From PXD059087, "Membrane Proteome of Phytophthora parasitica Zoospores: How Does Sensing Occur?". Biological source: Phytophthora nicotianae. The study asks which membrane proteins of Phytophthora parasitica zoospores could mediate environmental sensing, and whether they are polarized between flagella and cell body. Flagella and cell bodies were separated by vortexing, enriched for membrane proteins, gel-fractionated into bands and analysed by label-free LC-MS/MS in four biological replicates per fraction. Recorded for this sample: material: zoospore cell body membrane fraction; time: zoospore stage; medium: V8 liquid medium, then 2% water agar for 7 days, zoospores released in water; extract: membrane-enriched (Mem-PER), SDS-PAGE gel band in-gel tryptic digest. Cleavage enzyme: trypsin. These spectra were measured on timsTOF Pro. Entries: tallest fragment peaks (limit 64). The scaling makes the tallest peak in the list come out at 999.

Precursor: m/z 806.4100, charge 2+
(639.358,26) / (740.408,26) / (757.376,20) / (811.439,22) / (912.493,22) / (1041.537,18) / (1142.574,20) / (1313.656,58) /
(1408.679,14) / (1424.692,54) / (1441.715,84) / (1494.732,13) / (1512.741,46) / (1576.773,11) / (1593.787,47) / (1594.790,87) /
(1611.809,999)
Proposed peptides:
* VAQGNTETATHNAIGK [99%]
Modifications: none
Theoretical neutral mass: 1610.8012 Da
Error: +2.6 ppm
Bonds covered: 10 of 15
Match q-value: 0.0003
Peak labels: [(639.358, "y6"), (740.408, "y7"), (811.439, "y8"), (912.493, "y9"), (1041.537, "y10"), (1142.574, "y11"), (1313.656, "y13"), (1441.715, "y14"), (1512.741, "y15"), (1408.679, "b14"), (1424.692, "y14-NH3"), (1494.732, "y15-H2O"), (1611.809, "parent")]